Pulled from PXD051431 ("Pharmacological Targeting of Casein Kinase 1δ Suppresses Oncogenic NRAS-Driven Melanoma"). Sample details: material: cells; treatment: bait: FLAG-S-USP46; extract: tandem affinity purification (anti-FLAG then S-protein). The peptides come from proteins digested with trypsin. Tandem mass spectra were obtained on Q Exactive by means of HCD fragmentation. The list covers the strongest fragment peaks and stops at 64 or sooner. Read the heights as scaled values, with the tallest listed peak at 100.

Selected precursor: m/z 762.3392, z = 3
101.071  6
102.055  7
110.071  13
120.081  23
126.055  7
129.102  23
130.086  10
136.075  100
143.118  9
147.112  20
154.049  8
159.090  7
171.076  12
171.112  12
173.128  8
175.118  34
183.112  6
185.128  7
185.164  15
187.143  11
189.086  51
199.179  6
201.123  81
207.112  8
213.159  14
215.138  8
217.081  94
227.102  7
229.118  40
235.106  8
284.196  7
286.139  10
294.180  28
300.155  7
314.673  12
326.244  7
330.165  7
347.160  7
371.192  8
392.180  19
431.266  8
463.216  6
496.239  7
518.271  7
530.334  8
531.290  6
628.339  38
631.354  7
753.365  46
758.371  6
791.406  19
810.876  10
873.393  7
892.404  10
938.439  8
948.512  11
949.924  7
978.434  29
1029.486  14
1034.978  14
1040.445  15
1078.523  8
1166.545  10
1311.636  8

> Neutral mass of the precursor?
From (m/z − 1.00728) × 3 we get 2283.996 Da.

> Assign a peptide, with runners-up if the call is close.
SELGDYDPELHGVDYVSDFK (confidence 0.90)

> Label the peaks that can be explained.
136.075: imm Y
217.081: b2
189.086: a2
753.365: y13^2+
978.434: y17^2+
294.180: y2
120.081: imm F
129.102: y1-18
147.112: y1
392.180: y3-17
1029.486: y9
1034.978: y18^2+
110.071: imm H
171.112: int. LG
130.086: y1-17
1166.545: y10
892.404: y15^2+
286.139: int. LGD
810.876: y14^2+
143.118: int. LG-28
330.165: b3
949.924: y16^2+
496.239: y4
873.393: y7
102.055: imm E
227.102: int. PE
300.155: int. ELG
758.371: y6